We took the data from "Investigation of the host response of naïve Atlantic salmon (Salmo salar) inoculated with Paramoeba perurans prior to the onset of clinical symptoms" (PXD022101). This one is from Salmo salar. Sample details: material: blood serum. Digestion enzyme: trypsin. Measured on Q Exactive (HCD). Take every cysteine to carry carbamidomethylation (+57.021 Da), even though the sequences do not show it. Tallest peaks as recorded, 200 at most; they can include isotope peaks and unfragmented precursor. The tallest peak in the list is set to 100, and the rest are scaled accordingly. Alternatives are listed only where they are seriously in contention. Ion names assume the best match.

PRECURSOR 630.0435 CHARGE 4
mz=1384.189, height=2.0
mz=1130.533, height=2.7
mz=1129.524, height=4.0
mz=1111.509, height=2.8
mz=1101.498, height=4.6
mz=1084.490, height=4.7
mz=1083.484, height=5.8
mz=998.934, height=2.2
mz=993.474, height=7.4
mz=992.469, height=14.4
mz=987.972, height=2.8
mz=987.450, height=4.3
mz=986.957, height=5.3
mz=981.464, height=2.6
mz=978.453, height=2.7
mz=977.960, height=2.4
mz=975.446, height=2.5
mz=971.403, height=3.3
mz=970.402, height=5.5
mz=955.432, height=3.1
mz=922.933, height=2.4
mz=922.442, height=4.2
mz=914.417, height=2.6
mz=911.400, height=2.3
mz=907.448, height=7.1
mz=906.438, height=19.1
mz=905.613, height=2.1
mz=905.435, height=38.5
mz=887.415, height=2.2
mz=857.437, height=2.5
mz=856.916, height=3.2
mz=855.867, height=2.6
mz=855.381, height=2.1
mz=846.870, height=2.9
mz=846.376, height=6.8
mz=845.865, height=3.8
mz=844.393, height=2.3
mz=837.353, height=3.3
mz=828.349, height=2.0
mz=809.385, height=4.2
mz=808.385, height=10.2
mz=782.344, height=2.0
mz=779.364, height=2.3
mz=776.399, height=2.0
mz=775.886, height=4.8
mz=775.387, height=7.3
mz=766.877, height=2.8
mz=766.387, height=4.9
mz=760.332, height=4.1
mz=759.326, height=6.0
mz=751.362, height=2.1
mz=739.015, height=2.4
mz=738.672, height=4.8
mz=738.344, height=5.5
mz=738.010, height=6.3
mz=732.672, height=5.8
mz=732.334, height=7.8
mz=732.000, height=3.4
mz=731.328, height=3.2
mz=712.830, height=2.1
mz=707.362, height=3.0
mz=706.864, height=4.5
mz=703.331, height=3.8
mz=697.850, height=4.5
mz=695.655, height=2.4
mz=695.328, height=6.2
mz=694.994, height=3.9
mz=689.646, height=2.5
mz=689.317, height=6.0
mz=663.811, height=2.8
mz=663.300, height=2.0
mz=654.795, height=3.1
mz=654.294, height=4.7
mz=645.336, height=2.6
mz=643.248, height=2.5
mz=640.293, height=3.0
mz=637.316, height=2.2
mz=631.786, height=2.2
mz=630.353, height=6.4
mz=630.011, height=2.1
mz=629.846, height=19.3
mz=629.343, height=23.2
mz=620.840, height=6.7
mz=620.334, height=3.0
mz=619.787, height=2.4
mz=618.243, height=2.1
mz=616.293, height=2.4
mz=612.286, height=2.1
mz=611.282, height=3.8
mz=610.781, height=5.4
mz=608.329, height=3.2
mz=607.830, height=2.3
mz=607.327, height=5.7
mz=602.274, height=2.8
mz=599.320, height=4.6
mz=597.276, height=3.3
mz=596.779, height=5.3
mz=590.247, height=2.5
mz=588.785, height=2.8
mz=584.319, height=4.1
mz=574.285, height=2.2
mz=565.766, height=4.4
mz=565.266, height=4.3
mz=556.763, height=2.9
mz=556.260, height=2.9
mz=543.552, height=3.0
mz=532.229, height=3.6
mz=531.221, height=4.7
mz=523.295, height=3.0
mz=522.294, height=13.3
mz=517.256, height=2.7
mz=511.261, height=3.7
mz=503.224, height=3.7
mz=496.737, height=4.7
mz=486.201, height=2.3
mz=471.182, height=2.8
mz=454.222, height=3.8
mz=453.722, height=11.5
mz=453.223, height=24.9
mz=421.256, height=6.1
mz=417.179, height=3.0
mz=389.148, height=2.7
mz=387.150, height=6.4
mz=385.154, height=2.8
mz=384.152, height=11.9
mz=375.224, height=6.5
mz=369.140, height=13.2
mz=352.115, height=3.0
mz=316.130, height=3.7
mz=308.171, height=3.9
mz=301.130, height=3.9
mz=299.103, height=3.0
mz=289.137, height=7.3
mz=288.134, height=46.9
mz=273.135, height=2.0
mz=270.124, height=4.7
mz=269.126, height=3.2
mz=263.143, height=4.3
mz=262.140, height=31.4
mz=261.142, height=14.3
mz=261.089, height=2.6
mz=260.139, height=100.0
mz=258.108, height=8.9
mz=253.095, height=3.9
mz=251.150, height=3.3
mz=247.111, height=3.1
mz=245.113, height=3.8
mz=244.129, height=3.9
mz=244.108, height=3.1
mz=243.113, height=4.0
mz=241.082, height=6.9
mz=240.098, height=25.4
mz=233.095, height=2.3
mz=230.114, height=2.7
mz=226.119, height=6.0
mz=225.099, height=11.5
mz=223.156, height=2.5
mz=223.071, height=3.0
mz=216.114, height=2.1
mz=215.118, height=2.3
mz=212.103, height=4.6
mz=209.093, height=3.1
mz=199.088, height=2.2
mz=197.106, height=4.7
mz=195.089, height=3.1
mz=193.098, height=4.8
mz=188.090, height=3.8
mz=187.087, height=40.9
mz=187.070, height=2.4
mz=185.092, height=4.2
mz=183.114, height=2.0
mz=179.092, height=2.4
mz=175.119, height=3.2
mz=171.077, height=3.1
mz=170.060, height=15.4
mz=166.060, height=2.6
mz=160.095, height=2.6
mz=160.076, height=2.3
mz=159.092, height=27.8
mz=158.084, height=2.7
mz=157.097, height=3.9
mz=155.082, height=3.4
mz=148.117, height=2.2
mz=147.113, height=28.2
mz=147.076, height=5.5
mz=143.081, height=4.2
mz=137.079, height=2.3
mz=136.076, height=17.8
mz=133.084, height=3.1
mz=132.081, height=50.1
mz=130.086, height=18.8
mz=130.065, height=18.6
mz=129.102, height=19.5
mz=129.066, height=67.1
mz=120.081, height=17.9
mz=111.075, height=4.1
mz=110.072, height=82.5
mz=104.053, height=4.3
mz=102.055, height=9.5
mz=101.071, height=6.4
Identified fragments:
- Imm-Q, 101.071
- Imm-E, 102.055
- Imm-M, 104.053
- Imm-H, 110.072
- Imm-H isotope, 111.075
- Imm-F, 120.081
- y1-H2O, 129.102
- y1-NH3, 130.086
- Imm-Y, 136.076
- Imm-Y isotope, 137.079
- y1, 147.113
- y1 isotope, 148.117
- int PG, 155.082
- int SP-CO, 157.097
- Imm-W, 159.092
- Imm-W isotope, 160.095
- int SP, 185.092
- int HG, 195.089
- int IH-CO, 223.156
- int HS, 225.099
- int EQ-CO, 230.114
- int EM-CO, 233.095
- int EQ-H2O, 240.098
- y2-H2O, 244.129
- y2-NH3, 245.113
- int IH, 251.150
- int EQ, 258.108
- a2, 260.139
- int EM, 261.089
- a2 isotope, 261.142
- y2, 262.140
- y2 isotope, 263.143
- int PGN, 269.126
- b2-H2O, 270.124
- int YH-CO, 273.135
- b2, 288.134
- b2 isotope, 289.137
- int YH, 301.130
- int HGL, 308.171
- int WE, 316.130
- int EQE-H2O, 369.140
- y3, 375.224
- int PGND, 384.152
- int PGND isotope, 385.154
- int EQE, 387.150
- int QEM, 389.148
- b3, 417.179
- int HGLI, 421.256
- y8++, 453.223
- y8++ isotope, 453.722
- y8++ 2nd isotope, 454.222
- y9++, 496.737
- y14+++, 517.256
- y4, 522.294
- y4 isotope, 523.295
- int PGNDF, 531.221
- y10-H2O++, 556.260
- y10-H2O++ isotope, 556.763
- y10++, 565.266
- y10++ isotope, 565.766
- y5, 637.316
- y13-H2O++, 697.850
- y13++, 706.864
- y13++ isotope, 707.362
- y6, 751.362
- y14-H2O++, 766.387
- y14-NH3++, 766.877
- y14++, 775.387
- y14++ isotope, 775.886
- y7, 808.385
- y7 isotope, 809.385
- b14-H2O++, 846.376
- b14-H2O++ isotope, 846.870
- b14++, 855.381
- y15++, 856.916
- y8-H2O, 887.415
- y8, 905.435
- y8 isotope, 906.438
- y8 2nd isotope, 907.448
- y16++, 922.442
- y9-NH3, 975.446
- y17-H2O++, 977.960
- y17-H2O++ isotope, 978.453
- y17++, 986.957
- y9, 992.469
- y9 isotope, 993.474
- y10-H2O, 1111.509
- y10, 1129.524
- y10 isotope, 1130.533
Sequence: TWEQEMYHGLIHSPGNDFIDK
Conf.: firm
Elemental formula: C113H161N29O35S; Precursor mass error: +0.7 ppm; Intensity explained: 59%; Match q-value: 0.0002; From protein: ferroxidase (cp, A0A1S3KL83); Observed mass: 2516.145 Da; Stretches of unproven order: T1-W2, G9-I11